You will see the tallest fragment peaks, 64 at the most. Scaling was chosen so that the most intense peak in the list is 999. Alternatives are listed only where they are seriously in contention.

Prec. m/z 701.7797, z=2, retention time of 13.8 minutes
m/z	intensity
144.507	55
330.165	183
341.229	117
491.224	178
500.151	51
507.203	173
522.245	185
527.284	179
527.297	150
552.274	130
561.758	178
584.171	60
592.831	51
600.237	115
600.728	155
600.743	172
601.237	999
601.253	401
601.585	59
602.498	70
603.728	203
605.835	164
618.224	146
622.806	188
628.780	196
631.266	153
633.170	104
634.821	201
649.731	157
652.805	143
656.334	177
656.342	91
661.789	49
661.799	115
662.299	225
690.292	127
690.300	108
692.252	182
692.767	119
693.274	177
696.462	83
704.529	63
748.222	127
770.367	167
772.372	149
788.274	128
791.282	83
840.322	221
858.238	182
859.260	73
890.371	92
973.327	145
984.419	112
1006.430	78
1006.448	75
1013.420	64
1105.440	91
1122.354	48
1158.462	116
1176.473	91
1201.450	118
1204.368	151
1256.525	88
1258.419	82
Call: ALRADENY[Phospho]Y[Phospho]K
Assignment confidence: 99%
Competing matches: n/a
Molecular formula: C55H85N15O24P2 | Error: +5.8 ppm | Bonds covered: 5 of 9 | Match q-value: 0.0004 | Source protein: Tyrosine-protein kinase SYK (SYK, P43405) | Location: 518-527 | Taxon: Homo sapiens | Precursor neutral mass: 1401.545 Da | Residues the ladder does not order: A1-R3, A4-D5, Y9-K10
Ions assigned:
633.170: y3
341.229: b3
527.297: b5
656.334: b6
770.367: b7
1013.420: b8
507.203: b8++
858.238: y5-H2O
692.767: precursor-H2O++
693.274: precursor-NH3++

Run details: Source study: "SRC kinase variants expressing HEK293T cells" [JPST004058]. The sample was prepared from Homo sapiens. Sample details: strain: HEK293T; material: cell lysate; extract: TiO2 phosphopeptide enrichment. The proteins had been digested by trypsin.